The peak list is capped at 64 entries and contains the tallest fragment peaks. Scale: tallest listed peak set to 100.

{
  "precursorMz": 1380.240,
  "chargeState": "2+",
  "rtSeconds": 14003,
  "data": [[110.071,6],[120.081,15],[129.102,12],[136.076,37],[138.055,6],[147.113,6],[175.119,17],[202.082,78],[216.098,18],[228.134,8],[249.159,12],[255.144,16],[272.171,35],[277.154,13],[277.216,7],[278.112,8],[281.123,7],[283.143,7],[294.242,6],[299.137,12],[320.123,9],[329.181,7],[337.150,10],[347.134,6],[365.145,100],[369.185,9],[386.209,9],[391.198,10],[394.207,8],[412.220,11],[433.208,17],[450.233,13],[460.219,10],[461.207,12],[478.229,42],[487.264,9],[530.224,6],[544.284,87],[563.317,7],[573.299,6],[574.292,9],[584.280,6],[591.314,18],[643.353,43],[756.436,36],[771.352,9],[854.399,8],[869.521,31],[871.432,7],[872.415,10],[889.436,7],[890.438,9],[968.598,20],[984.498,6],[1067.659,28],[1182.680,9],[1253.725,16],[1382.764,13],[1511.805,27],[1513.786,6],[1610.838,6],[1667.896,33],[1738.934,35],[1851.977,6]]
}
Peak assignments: 365.145 -> b3, 544.284 -> y5, 202.082 -> b2, 643.353 -> y6, 478.229 -> b4, 136.076 -> Y immonium, 756.436 -> y7, 272.171 -> y2, 1738.934 -> y17, 1667.896 -> y16, 869.521 -> y8, 1067.659 -> y10, 1511.805 -> y14, 216.098 -> NT internal, 591.314 -> b5, 175.119 -> y1, 255.144 -> y2-NH3, 1253.725 -> y12, 1382.764 -> y13, 277.154 -> YL internal, 450.233 -> a4, 461.207 -> b4-NH3, 249.159 -> YL-CO internal, 460.219 -> b4-H2O, 391.198 -> NYL internal, 337.150 -> a3, 369.185 -> y3-NH3, 574.292 -> b5-NH3, 1182.680 -> y11, 487.264 -> y4, 890.438 -> b8-H2O iso1, 228.134 -> LN internal, 278.112 -> NY internal, 563.317 -> a5, 329.181 -> LNT internal, 889.436 -> b8-H2O, 573.299 -> b5-H2O, 347.134 -> b3-H2O
Match: SNYLLNTTIAGVEEADVVLLVGTNPR at M+1, 90%
Mods: none
Calculated mass: 2757.4549 Da
Intensity explained: 79%
Species: Homo sapiens

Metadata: Species of origin: Homo sapiens. Sample conditions: material: peripheral blood mononuclear cells; treatment: inflammatory stimulation; extract: nuclear proteins; method: Q Exactive LC-MS/MS. The proteins underwent trypsin digestion. Peptide fragmentation: HCD.